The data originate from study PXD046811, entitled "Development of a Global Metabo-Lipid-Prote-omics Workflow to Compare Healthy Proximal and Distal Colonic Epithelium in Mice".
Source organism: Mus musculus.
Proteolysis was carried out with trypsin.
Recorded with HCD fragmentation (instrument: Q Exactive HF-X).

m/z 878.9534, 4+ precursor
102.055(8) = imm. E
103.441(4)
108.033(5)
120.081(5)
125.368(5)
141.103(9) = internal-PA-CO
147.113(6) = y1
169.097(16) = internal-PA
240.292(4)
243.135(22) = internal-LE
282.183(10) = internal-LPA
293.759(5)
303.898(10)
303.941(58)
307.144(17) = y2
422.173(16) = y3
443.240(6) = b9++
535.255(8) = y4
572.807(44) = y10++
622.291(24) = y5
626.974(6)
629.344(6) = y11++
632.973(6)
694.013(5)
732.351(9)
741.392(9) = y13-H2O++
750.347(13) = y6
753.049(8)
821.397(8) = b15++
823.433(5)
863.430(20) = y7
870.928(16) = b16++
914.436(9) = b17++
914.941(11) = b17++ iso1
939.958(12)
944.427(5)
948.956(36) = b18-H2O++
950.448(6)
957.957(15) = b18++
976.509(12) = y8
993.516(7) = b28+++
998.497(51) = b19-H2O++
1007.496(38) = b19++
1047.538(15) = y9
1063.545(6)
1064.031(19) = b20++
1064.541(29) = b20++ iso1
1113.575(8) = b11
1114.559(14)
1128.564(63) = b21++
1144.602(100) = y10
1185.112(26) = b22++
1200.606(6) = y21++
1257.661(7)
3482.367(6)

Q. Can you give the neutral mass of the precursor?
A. 3511.784 Da, where the mass equals 4 times (m/z − 1.00728).

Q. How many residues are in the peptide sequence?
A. Length: 32 residues.

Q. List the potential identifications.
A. SGRVPLTSSPMPHYMVSSVLELPALLQSIDC[Carbamidomethyl]K
Confidence: 0.99